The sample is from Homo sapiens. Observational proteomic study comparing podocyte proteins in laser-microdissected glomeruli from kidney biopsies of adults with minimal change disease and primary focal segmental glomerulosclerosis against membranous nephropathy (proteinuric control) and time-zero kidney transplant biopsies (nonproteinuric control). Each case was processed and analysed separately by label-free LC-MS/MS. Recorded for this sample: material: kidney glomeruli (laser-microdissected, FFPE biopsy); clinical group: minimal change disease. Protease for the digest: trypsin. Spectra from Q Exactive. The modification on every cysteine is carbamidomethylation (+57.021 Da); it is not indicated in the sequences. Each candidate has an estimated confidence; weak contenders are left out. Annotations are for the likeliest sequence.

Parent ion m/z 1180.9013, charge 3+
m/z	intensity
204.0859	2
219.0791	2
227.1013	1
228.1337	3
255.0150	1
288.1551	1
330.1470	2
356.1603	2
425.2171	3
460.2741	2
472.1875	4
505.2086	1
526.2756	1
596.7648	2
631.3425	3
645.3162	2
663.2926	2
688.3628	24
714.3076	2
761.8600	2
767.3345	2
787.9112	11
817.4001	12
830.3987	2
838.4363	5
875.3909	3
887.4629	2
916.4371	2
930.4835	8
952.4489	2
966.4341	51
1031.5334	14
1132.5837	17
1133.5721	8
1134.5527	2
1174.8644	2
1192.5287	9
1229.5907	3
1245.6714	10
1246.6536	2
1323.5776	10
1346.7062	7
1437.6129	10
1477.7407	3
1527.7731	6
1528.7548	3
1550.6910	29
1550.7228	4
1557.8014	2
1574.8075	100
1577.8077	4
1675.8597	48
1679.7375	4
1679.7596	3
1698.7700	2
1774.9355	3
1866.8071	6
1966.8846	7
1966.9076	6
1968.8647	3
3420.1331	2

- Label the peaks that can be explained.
  y4+ at 460.2741; y6+ +GN at 631.3425; y7+ +G at 688.3628; y8+ +E at 817.4001; y9+ +L at 930.4835; y10+ +T at 1031.5334; y11+ +T at 1132.5837; y12+ +L at 1245.6714; y13+ +T at 1346.7062; y14+ +M at 1477.7407; y15+ +P at 1574.8075; y15++ at 787.9112; y16+ +T at 1675.8597; y16++ at 838.4363; y17+ +V at 1774.9355; b2+ +AM(+15.99) at 219.0791; b8+ at 966.4341; b10+ +PE at 1192.5287; b10++ at 596.7648; b11+ +M at 1323.5776; b12+ +N at 1437.6129; b13+ +L at 1550.6910; b14+ +E at 1679.7375; b17+ +SVT at 1966.8846; y15-NH3+ at 1557.8014; b13-NH3++ at 767.3345; b15-NH3++ at 875.3909; internal-PE at 227.1013; internal-NL at 228.1337; internal-SVT at 288.1551; internal-TPM at 330.1470; internal-PEMN at 472.1875; internal-FPEM at 505.2086; internal-PEMNLE at 714.3076

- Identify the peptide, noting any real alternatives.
  1. AM(+15.99)TVDREFPEMNLESVTPMTLTTLEGGNLEAK | 0.99

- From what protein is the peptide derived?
  Lipocalin-1 (LCN1, P31025), residues 39 to 70.

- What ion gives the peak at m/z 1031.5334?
  The peak at m/z 1031.5334 is the ion y10+, which here means the last 10 residues (TLEGGNLEAK), charge 1+.